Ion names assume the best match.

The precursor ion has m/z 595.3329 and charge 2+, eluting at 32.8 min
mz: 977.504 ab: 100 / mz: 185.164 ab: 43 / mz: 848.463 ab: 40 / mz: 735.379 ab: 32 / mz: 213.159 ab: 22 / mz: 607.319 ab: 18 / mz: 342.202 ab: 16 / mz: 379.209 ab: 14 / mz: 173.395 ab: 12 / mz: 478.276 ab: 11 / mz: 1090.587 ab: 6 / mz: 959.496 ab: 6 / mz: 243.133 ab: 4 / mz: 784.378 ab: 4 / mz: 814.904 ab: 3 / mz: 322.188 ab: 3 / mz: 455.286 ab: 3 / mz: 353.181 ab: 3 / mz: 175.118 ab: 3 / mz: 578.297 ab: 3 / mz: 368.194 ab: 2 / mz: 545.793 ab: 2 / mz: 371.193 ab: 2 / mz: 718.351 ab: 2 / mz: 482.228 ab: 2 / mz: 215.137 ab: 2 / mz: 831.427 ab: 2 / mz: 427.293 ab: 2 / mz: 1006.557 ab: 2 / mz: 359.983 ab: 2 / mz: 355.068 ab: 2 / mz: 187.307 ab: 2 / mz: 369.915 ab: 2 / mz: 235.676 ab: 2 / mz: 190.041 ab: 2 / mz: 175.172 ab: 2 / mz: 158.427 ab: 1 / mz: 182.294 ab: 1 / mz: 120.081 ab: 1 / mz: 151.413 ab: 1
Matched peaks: 977.504: y8, 185.164: a2, 848.463: y7, 735.379: y6, 213.159: b2, 607.319: y5, 342.202: b3, 379.209: y3, 478.276: y4, 1090.587: y9, 959.496: y8-H2O, 243.133: int. IE, 322.188: y2, 455.286: b4, 353.181: int. ELQ-H2O, 175.118: y1, 368.194: y6++, 545.793: y9++, 371.193: int. ELQ, 718.351: y6-NH3, 215.137: int. IE-CO, 831.427: y7-NH3, 427.293: a4, 120.081: imm F
Assignment: VIELQEVGFR (99%)
Molecular formula: C54H88N14O16
Monoisotopic mass: 1188.6503 Da
Share of listed intensity explained: 89%
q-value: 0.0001
Protein match: Putative ABC transporter ATP-binding protein YjjK (yjjK, A0A0D8FV61)
Neutral mass: 1188.651 Da
Order not fixed by the main ion series: none

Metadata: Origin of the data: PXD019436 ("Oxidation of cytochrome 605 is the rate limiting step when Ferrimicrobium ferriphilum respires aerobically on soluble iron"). The sample material stems from Ferrimicrobium acidiphilum DSM 19497. Sample conditions: run type: fraction series; strain: DSM 19497; material: cells; fraction: basic reverse phase fraction 11. Proteolytic enzyme: trypsin. The instrument in this experiment was Orbitrap Fusion; ions were fragmented by HCD.